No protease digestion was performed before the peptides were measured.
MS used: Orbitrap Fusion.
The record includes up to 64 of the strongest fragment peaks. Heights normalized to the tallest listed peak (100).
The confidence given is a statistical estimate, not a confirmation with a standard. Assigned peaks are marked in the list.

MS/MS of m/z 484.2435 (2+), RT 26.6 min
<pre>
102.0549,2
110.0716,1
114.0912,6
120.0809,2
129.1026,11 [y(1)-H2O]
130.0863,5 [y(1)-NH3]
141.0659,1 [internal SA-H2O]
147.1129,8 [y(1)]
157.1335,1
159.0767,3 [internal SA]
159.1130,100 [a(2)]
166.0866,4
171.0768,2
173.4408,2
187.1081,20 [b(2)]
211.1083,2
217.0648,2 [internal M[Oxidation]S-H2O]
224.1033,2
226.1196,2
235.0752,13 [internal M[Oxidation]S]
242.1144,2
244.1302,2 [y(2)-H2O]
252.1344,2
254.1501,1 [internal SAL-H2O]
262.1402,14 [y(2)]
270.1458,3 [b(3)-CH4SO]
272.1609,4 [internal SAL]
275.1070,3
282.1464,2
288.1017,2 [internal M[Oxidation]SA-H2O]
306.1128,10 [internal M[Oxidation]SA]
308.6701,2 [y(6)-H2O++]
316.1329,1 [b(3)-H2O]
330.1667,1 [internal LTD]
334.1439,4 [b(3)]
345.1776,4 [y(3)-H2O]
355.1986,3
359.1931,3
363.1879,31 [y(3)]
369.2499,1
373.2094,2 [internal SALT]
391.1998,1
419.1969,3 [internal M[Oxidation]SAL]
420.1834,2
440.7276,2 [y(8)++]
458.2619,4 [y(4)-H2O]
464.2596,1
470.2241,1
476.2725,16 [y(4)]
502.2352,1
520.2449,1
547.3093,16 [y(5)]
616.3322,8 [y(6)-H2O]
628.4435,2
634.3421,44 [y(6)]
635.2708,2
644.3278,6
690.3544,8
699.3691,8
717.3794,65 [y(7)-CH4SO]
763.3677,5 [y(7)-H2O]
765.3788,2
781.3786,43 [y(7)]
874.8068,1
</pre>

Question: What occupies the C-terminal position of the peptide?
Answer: Lysine (K).

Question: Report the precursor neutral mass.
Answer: Neutral mass: 966.472 Da; formula: (m/z − 1.00728) × 2.

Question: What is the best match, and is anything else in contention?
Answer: SVM[Oxidation]SALTDK 99%